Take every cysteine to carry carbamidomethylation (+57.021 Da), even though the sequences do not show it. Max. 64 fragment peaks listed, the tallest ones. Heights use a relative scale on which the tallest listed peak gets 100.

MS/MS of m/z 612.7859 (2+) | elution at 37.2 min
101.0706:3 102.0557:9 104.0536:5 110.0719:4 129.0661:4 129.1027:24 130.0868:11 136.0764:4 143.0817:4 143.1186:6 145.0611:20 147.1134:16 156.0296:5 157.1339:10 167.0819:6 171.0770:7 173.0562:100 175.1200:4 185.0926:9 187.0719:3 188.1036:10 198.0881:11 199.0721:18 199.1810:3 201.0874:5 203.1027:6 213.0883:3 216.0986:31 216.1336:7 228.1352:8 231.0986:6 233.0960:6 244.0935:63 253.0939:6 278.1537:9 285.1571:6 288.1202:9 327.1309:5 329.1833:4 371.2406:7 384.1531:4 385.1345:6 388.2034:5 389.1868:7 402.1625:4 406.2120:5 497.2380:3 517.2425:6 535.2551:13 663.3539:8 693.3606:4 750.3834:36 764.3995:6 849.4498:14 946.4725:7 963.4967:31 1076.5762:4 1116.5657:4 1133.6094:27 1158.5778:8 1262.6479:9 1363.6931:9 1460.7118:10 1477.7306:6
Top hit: EMAEAMQSLSK - 85%
Mods: none
Formula: C49H85N13O19S2
Mass error: +3.8 ppm
Cleavages seen: 3 of 10
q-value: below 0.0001
From protein: Uncharacterized protein (HMPREF9195_01049, A0AA87TF90)
Residues: 261-271
Annotated peaks:
  129.1027 y1-H2O
  147.1134 y1
  130.0868 y1-NH3
  102.0557 a1
  216.1336 y2-H2O
  946.4725 y9-H2O
  233.0960 a2
  764.3995 y7
  104.0536 Imm-M
  693.3606 y6
  101.0706 Imm-Q
Apparently also in the isolation window: DGAINTEGLNVSKEQMK, 3+, precursor 611.97. Ions: b2 173.0562, b3 244.0935, y2 278.1537, y3 406.2120, y4 535.2551, y5 663.3539, y6 750.3834, y7 849.4498, y8 963.4967, y9 1076.5762, y11 1262.6479, y12 1363.6931, y13 1477.7306

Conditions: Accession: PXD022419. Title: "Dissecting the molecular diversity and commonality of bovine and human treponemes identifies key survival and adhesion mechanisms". Experimental condition: material: cell pellet. Protein digestion was performed with trypsin. Acquired on Q Exactive.